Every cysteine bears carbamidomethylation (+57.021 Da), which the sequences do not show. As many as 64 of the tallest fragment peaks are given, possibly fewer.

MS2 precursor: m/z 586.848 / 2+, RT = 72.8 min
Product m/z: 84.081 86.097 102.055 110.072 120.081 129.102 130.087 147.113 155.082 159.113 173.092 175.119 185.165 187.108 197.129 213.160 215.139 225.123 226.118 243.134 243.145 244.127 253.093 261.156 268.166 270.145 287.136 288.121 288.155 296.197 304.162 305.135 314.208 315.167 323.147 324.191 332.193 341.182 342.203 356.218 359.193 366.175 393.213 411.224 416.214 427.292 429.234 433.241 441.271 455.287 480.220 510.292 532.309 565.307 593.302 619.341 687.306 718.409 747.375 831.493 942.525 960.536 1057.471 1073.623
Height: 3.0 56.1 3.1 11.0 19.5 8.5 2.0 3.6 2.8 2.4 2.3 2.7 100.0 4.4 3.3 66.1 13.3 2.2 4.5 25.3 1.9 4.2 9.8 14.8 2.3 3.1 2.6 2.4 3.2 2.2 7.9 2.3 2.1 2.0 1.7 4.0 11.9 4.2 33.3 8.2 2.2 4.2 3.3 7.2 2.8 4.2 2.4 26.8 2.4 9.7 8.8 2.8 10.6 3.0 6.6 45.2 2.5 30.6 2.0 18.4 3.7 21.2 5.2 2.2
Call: VLELVSVTANK
Certainty: 0.99
Other contenders: none close
Molecular formula: C52H93N13O17; Share of listed intensity explained: 82%; Bonds covered: 10 of 10; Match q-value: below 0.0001; Precursor neutral mass: 1171.681 Da
Ions assigned: 84.081: immonium K-NH3; 86.097: immonium L/I; 102.055: immonium E; 129.102: y_1-H2O; 130.087: y_1-NH3; 147.113: y_1; 155.082: internal-TA-H2O; 159.113: internal-VS-CO; 173.092: internal-TA; 185.165: a_2; 187.108: internal-VS; 213.160: b_2; 215.139: internal-LE-CO; 225.123: internal-LE-H2O; 243.134: internal-LE; 243.145: y_2-H2O; 244.127: y_2-NH3; 261.156: y_2; 270.145: internal-SVT-H2O; 287.136: internal-TAN; 288.155: internal-SVT; 314.208: a_3; 315.167: y_3-NH3; 324.191: b_3-H2O; 332.193: y_3; 342.203: b_3; 356.218: internal-LEL; 359.193: internal-SVTA; 416.214: y_4-NH3; 427.292: a_4; 429.234: internal-ELVS; 433.241: y_4; 455.287: b_4; 532.309: y_5; 619.341: y_6; 718.409: y_7; 831.493: y_8; 942.525: y_9-H2O; 960.536: y_9; 1073.623: y_10

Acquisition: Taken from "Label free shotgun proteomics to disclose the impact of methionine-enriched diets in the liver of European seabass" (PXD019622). Species: Dicentrarchus labrax. Sample details: material: liver; time: 85 days of feeding. The proteins were cleaved with trypsin. Source instrument: Q Exactive.